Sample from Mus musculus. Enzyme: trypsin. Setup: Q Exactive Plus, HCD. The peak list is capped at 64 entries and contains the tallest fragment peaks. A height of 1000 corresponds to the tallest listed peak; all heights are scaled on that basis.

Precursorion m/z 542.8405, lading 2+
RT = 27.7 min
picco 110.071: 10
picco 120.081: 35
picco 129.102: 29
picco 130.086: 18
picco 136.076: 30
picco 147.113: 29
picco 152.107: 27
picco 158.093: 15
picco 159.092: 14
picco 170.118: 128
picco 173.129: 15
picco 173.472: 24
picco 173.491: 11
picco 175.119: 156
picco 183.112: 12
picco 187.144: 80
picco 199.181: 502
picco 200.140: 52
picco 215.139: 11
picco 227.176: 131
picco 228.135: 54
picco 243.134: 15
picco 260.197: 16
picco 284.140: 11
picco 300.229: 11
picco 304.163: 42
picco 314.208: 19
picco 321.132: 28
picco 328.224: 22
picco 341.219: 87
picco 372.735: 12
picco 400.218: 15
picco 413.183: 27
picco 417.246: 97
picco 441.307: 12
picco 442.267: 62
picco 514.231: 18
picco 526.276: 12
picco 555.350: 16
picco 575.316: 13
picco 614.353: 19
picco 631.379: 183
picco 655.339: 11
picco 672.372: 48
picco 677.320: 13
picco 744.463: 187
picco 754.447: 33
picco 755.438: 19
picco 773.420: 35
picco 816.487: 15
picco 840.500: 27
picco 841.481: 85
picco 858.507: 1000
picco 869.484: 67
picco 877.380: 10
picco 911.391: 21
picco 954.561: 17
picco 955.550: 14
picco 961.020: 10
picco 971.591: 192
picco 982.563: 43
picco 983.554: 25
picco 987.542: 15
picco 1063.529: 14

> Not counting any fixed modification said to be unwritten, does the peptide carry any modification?
Yes, report hydroxyisobutyrylation on K5.

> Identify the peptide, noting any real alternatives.
IINLK[hydroxyisobutyryl]LER
Estimated confidence: 90%

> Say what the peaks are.
y_1 (175.12), y_2 (304.16), y_3 (417.25), y_4 (631.38), y_5 (744.46), y_5²⁺ (372.74), y_6 (858.51), y_7 (971.59), b_2 (227.18), b_3 (341.22), y_1-NH3 (158.09), y_3-NH3 (400.22), y_4-NH3 (614.35), y_6-H2O (840.50), y_6-NH3 (841.48), y_7-NH3 (954.56), a_2 (199.18), int(IN-CO) (200.14), int(LE-CO) (215.14), int(IN) (228.14), int(LE) (243.13), int(LK[hydroxyisobutyryl]-CO) (300.23), int(LK[hydroxyisobutyryl]) (328.22), int(LK[hydroxyisobutyryl]L) (441.31), int(NLK[hydroxyisobutyryl]) (442.27), int(INLK[hydroxyisobutyryl]) (555.35)

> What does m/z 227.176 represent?
The peak at m/z 227.176 is b_2: the first 2 residues (II), charge 1+.

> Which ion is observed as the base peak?
The ion y_6 accounts for m/z 858.507: the last 6 residues (NLKLER), charge 1+.

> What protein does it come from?
Sodium channel regulatory subunit beta-2 (Scn2b, Q56A07), residues 87 to 94.